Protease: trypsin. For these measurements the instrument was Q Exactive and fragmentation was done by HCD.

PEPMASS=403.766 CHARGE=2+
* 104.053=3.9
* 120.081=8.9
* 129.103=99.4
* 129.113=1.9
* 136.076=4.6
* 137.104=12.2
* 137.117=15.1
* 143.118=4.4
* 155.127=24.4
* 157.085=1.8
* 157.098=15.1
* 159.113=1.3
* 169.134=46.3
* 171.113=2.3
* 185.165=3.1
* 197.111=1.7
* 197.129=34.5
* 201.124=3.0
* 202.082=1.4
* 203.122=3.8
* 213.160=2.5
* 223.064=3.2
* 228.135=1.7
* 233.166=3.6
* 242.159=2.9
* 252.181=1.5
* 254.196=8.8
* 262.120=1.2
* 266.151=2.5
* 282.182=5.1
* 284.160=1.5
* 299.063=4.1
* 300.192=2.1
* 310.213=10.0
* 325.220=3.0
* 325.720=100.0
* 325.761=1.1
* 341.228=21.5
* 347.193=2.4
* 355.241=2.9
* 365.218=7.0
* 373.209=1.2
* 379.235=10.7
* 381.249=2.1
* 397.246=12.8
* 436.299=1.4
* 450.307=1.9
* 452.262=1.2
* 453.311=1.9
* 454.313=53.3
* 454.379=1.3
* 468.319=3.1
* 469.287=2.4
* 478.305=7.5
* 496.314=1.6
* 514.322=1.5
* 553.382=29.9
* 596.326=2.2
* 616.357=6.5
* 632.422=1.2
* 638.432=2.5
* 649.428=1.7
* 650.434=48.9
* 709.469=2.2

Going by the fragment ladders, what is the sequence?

A precursor at m/z 403.766 with charge 2+ means a neutral mass of 805.517 Da.

From a start of water plus a proton (19.018), the y ions read from the C-terminal end:
y1 155.127: +136.109 = K(+8.01)
y2 254.196: +99.069 = V
y3 341.228: +87.032 = S
y4 454.313: +113.085 = L/I
y5 553.382: +99.069 = V
y6 650.434: +97.052 = P
Taking the last y ion from MH+ leaves 156.09 = a gap consistent with R, or G + V

These steps get as far as [156.09 Da]PVLSVK[Label:13C(6)15N(2)], leaving the gaps open. L = Leu or Ile.

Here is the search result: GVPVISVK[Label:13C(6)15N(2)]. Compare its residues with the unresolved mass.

GV weighs 156.090, for the gap of 156.09.
The peptide's calculated mass is 805.515 Da.

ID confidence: confident, 99%
Annotated peaks: 129.10 [a2] | 137.12 [y1-H2O] | 155.13 [y1] | 157.10 [b2] | 169.13 [VP-CO internal] | 185.17 [VI-CO internal] | 197.13 [VP internal] | 201.12 [IS internal] | 213.16 [VI internal] | 254.20 [y2] | 282.18 [VIS-H2O internal] | 300.19 [VIS internal] | 310.21 [PVI internal] | 325.72 [y6^2+] | 341.23 [y3] | 397.25 [PVIS internal] | 436.30 [y4-H2O] | 454.31 [y4] | 496.31 [PVISV internal] | 553.38 [y5] | 632.42 [y6-H2O] | 650.43 [y6]